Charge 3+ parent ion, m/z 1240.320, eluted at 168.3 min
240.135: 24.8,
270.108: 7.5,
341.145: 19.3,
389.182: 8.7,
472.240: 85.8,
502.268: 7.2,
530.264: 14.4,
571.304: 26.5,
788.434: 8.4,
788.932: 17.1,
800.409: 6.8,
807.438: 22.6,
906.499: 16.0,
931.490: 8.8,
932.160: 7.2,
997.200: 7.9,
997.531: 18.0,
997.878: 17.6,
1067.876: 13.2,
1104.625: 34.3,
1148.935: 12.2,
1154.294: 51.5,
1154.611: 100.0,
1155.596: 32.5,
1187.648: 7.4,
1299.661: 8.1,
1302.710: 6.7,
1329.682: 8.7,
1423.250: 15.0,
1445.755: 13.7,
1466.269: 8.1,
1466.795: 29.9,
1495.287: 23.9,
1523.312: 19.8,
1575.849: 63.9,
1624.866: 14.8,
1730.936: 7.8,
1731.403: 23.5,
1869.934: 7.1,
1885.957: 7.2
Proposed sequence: ASVPDGFLSELTQQ(+0.98)LAQATGKPPQYIAVHVVPDQL
Match confidence: 0.40
Other candidates: ASVPDGFLSELTQQLAQ(+0.98)ATGKPPQYIAVHVVPDQL (0.35); ASVPDGFLSELTQ(+0.98)QLAQATGKPPQYIAVHVVPDQL (0.15)
Protein: Macrophage migration inhibitory factor (MIF, P14174); Location: 13-47; Precursor neutral mass: 3717.938 Da
Fragment assignments, assuming the first: 240.135 b3-H2O, 270.108 PDG internal, 341.145 PDQ internal, 389.182 PQY internal, 472.240 y4, 502.268 PQYI internal, 530.264 PDGFL internal, 571.304 y5, 788.434 y14^2, 807.438 y7, 906.499 y8, 1154.611 y32^3, 1187.648 y22^2, 1423.250 y26^2, 1466.795 y27^2, 1523.312 y28^2, 1575.849 y14, 1731.403 y32^2

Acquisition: The sample comes from Homo sapiens. Sample details: run type: fraction series; strain: HEK293; material: cells; dose: 25 µg peptide; fraction: 02. Fragmented using HCD.